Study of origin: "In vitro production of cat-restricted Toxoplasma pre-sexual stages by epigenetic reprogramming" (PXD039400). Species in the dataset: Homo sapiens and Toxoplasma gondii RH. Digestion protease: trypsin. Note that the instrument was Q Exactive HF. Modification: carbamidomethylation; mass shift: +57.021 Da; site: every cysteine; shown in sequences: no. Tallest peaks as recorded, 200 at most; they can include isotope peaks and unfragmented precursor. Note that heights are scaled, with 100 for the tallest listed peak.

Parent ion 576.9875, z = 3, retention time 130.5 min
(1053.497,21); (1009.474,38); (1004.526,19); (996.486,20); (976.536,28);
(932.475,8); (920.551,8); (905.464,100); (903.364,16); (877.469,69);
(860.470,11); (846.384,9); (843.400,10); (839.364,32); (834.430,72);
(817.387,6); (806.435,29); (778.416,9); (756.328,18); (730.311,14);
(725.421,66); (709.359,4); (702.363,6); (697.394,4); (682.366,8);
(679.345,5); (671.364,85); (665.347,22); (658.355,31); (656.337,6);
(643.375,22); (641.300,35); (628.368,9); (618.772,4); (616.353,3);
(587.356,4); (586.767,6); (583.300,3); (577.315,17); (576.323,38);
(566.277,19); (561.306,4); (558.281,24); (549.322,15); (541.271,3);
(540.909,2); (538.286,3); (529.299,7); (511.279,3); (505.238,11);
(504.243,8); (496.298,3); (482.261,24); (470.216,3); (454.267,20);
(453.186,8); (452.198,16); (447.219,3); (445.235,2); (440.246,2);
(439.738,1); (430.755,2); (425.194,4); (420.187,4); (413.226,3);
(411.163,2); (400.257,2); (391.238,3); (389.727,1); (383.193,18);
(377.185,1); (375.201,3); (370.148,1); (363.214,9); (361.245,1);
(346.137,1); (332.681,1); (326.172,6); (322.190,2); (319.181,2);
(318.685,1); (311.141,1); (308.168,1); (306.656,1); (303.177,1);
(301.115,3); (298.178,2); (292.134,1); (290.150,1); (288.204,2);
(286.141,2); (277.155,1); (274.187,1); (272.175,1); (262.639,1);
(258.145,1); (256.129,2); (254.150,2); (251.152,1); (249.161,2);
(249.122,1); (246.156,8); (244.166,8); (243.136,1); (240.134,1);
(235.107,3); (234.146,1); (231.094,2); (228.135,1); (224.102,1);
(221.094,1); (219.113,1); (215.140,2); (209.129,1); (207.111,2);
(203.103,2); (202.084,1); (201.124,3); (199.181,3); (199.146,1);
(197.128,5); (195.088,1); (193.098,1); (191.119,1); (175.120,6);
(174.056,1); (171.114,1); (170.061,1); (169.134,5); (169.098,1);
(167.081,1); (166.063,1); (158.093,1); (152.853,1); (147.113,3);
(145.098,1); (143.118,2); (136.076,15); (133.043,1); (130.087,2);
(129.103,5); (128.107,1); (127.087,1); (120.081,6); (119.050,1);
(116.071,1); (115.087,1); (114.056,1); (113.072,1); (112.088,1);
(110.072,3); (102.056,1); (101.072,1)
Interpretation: RAWSGIYAVPVEGVPK 0.99
Modifications: none
Molecular formula: C81H125N21O21
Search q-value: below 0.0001
Organism: Toxoplasma gondii
Observed mass: 1727.941 Da
Order not fixed by the main ion series: R1-G5, G13-V14
Peak assignments: [(102.056, "imm(E)"), (112.088, "imm(R-NH3)"), (129.103, "y1-H2O"), (130.087, "y1-NH3"), (136.076, "imm(Y)"), (143.118, "int(GI-CO)"), (147.113, "y1"), (169.134, "int(VP-CO)"), (171.114, "int(GI)"), (197.128, "int(VP)"), (235.107, "int(YA)"), (240.134, "int(SGI-H2O)"), (244.166, "y2"), (249.161, "int(IY-CO)"), (254.150, "int(GVP)"), (258.145, "int(SGI)"), (277.155, "int(IY)"), (286.141, "int(VEG)"), (326.172, "int(PVE)"), (363.214, "y7++"), (383.193, "int(PVEG)"), (400.257, "y4"), (482.261, "int(PVEGV)"), (529.299, "y5"), (558.281, "b5"), (628.368, "y6"), (665.347, "b12++"), (671.364, "b6"), (725.421, "y7"), (778.416, "y15-NH3++"), (806.435, "a7"), (834.430, "b7"), (877.469, "a8"), (905.464, "b8"), (976.536, "a9"), (1004.526, "b9")]
Likely co-fragmented peptide: QFGHLVLTTAYGIM(+15.99)DHEEAR/4 at m/z 576.78, with y1 175.120, y2 246.156, y3 375.201, b4 470.216, y4 504.243, b5 583.300, y5 641.300, b6 682.366, y6 756.328, y7 903.364